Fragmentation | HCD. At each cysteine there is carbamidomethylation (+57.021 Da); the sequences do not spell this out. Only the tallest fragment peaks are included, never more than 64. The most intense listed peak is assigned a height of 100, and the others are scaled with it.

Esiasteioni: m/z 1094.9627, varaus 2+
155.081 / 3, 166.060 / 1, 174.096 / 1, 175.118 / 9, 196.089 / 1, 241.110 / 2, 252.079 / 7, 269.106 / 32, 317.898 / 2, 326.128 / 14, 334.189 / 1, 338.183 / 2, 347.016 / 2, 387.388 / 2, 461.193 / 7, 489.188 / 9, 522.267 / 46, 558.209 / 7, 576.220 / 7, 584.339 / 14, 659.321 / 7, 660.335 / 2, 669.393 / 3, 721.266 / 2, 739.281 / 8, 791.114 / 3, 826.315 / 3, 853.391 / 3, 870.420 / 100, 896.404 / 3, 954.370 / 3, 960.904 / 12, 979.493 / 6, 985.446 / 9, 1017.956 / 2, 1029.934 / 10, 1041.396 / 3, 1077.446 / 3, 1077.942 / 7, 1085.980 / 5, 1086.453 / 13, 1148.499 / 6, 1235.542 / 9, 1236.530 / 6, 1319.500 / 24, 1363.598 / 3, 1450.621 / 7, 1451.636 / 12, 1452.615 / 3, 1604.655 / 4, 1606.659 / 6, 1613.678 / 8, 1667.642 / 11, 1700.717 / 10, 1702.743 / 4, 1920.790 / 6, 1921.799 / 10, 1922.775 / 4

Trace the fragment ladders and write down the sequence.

The precursor has m/z 1094.9627 and charge 2+, which gives a neutral mass of 2187.911 Da.

With water plus a proton (19.018) as the starting point, the y ladder from the C-terminus reads:
y1 175.118: +156.100 = R
y2 338.183: +163.065 = Y
y4 522.267: +184.084 = a mass that would fit P + S
y5 659.321: +137.054 = H
y7 870.420: +211.099 = a mass that would fit N + P
y8 985.446: +115.026 = D
y9 1148.499: +163.053 = Y
y10 1235.542: +87.043 = S
y11 1363.598: +128.056 = Q
y12 1450.621: +87.023 = S
y13 1613.678: +163.057 = Y
y14 1700.717: +87.039 = S
y16 1920.790: +220.073 = a mass that would fit G + Y
From the final y ion to the whole peptide (MH+): 268.13 = unidentified residues

Stepping through the b ions from the N-terminus, beginning from a proton (1.007):
b2 269.106: +268.099 = a mass that would fit H + M
b3 326.128: +57.022 = G
b4 489.188: +163.060 = Y
b5 576.220: +87.032 = S
b6 739.281: +163.061 = Y
b7 826.315: +87.034 = S
b8 954.370: +128.055 = Q
b9 1041.396: +87.026 = S
b11 1319.500: +278.104 = a mass that would fit D + Y, or F + M
b? 1667.642: +348.142 = unidentified residues

Result: [268.099]GYSYSQSYD[211.099]H[184.084]YR, incomplete where a mass is shown.

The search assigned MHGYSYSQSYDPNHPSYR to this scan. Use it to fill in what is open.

MH weighs 268.099, for the gap of 268.099.
PN weighs 211.096, for the gap of 211.099.
PS weighs 184.085, for the gap of 184.084.
Calculated mass 2187.907 Da; observed 2187.911 Da.

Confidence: very high, 99%
What each peak is:
ion	m/z
y1	175.12
a2	241.11
b2	269.11
b3	326.13
y2	338.18
a4	461.19
b4	489.19
y4	522.27
b5-H2O	558.21
b5	576.22
y5	659.32
b6-H2O	721.27
b6	739.28
b7	826.32
y7-NH3	853.39
y7	870.42
b8	954.37
y16++	960.90
y8	985.45
b9	1041.40
precursor-NH3++	1086.45
y9	1148.50
y10	1235.54
b11	1319.50
y11	1363.60
y12	1450.62
y12 13C	1451.64
y13	1613.68
b14	1667.64
y14	1700.72
y16	1920.79
y16 13C	1921.80